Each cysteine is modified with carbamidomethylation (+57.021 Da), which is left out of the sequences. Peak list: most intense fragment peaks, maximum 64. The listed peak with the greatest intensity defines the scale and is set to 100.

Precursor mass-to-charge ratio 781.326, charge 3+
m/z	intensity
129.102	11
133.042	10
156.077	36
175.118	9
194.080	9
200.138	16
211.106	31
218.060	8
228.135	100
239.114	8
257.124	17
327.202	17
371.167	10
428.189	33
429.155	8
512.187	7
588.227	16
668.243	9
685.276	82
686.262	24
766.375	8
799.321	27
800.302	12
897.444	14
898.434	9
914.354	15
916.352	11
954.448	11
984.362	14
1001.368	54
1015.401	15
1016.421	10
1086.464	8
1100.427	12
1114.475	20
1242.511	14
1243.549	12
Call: VQVTSHNMGCQVSDNPCGNTH, probability 99%
Calculated monoisotopic mass: 2340.9634 Da | Cleavages seen: 15 of 20 | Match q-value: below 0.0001 | Precursor neutral mass: 2340.956 Da
Labelled peaks:
156.077  y1
257.124  y2
371.167  y3
428.189  y4
588.227  y5
685.276  y6
799.321  y7
914.354  y8
1001.368  y9
1100.427  y10
228.135  b2
327.202  b3
766.375  b7
954.448  b9
1114.475  b10
1242.511  b11
239.114  y2-H2O
668.243  y6-NH3
984.362  y9-NH3
686.262  y12-NH3²⁺
211.106  b2-NH3
200.138  a2
218.060  int GC
429.155  int NPCG
133.042  imm(C(cam))

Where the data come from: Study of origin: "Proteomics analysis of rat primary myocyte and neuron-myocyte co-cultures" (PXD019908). Organism of origin: Rattus norvegicus. The protease here was trypsin. Measurements were performed with Q Exactive as the instrument.